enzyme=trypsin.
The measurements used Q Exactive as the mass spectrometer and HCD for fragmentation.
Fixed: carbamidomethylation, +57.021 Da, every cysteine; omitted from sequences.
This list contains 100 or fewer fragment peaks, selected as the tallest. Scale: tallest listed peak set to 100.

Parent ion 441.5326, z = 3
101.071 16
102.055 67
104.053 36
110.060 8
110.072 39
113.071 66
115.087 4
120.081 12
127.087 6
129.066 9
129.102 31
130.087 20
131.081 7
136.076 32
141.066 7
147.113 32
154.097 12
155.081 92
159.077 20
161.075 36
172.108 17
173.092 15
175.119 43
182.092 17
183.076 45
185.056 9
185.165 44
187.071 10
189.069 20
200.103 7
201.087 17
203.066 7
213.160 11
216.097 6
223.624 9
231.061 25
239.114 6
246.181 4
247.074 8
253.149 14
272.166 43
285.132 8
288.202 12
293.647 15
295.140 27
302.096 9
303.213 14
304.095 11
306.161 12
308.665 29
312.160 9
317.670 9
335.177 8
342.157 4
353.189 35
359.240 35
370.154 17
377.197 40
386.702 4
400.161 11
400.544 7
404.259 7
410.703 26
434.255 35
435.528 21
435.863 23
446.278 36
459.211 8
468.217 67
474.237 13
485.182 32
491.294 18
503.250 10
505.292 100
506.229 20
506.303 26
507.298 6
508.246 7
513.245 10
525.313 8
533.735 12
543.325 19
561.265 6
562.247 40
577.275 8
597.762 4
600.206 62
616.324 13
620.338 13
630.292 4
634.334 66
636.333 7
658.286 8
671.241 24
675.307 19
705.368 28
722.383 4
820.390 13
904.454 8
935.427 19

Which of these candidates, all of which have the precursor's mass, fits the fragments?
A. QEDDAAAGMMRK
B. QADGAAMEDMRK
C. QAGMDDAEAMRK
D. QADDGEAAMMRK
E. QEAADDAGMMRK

Candidate C.

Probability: 99%
What each peak is: 147.113 = y1; 303.213 = y2; 434.255 = y3; 505.292 = y4; 253.149 = y4^2; 634.334 = y5; 317.670 = y5^2; 705.368 = y6; 353.189 = y6^2; 820.390 = y7; 410.703 = y7^2; 935.427 = y8; 468.217 = y8^2; 533.735 = y9^2; 562.247 = y10^2; 597.762 = y11^2; 200.103 = b2; 129.102 = y1-18; 130.087 = y1-17; 616.324 = y5-18; 308.665 = y5-18^2; 459.211 = y8-18^2; 182.092 = b2-18; 183.076 = b2-17; 239.114 = b3-18; 370.154 = b4-18; 485.182 = b5-18; 600.206 = b6-18; 671.241 = b7-18; 101.071 = a1; 172.108 = a2; 435.528 = parent-18^3; 129.066 = internal AG; 159.077 = internal DA-28; 161.075 = internal GM-28; 173.092 = internal AE-28; 187.071 = internal DA; 189.069 = internal GM; 201.087 = internal AE; 203.066 = internal DD-28; 231.061 = internal DD; 247.074 = internal MD; 302.096 = internal DDA; 304.095 = internal GMD; 102.055 = E immonium; 104.053 = M immonium; 435.863 = parent-18^3 13C